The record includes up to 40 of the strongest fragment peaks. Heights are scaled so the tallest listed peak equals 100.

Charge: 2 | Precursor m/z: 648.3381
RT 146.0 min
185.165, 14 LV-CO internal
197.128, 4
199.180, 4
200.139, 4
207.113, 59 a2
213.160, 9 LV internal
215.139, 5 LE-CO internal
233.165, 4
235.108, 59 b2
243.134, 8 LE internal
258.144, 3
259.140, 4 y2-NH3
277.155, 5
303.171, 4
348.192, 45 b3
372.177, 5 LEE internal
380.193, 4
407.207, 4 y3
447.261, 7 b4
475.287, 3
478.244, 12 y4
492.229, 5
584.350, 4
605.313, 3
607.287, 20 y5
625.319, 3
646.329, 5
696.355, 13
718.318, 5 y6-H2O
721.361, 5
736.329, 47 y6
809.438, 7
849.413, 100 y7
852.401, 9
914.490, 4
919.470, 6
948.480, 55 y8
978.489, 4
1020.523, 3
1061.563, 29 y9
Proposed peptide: SFLVLEEAMTR - near certain
Molecular formula: C57H94N14O18S | Precursor mass error: +1.9 ppm | Intensity explained: 82% | Bond coverage: 7 of 10 | Protein: Isochorismate synthase MenF (menF, Q8KBE9) | Location: 116-126 | Precursor neutral mass: 1294.662 Da | Order not fixed by the main ion series: S1-F2, M9-R11

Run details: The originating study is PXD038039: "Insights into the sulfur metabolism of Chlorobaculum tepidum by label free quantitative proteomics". The origin of the sample is Chlorobaculum tepidum TLS. Recorded for this sample: material: whole cell lysate; time: 20 hours post incubation. The protease used was trypsin. Fragmented using HCD.